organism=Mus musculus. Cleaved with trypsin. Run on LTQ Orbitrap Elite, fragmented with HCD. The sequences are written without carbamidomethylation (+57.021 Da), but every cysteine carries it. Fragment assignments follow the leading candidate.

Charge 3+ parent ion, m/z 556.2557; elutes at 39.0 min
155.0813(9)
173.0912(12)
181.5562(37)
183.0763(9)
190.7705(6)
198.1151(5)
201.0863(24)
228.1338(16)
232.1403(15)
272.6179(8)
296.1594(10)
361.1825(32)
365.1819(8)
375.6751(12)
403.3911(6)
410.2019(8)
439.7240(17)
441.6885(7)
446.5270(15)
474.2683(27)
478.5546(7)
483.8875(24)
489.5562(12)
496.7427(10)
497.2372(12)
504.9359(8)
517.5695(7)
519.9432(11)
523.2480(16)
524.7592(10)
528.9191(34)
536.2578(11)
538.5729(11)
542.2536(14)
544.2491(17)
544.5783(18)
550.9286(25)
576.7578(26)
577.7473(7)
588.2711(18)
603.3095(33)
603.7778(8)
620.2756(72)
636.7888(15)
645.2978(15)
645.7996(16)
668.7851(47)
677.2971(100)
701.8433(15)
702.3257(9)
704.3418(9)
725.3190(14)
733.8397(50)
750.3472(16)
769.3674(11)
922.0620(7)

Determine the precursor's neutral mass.
Result 1665.745 Da; calc: (m/z − 1.00728) × 3.

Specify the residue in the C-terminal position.
Arginine [R].

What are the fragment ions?
m/z 677.2971: y11²⁺
m/z 620.2756: y10²⁺
m/z 733.8397: y12²⁺
m/z 668.7851: y11-NH3²⁺
m/z 603.3095: y5
m/z 361.1825: y3
m/z 474.2683: y4
m/z 576.7578: y9²⁺
m/z 201.0863: b2
m/z 439.7240: y7²⁺
m/z 228.1338: int(LN)
m/z 750.3472: y6
m/z 645.7996: y11-CH4SO²⁺+i
m/z 645.2978: y11-CH4SO²⁺
m/z 232.1403: y2
m/z 701.8433: y12-CH4SO²⁺
m/z 725.3190: y12-NH3²⁺
m/z 375.6751: y6²⁺
m/z 497.2372: b5-H2O
m/z 173.0912: a2
m/z 769.3674: y13²⁺
m/z 296.1594: b3-H2O
m/z 496.7427: y8²⁺
m/z 183.0763: b2-H2O
m/z 410.2019: b4-H2O

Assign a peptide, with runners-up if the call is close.
1. EALNSCNKM(+15.99)EIEGR (99%)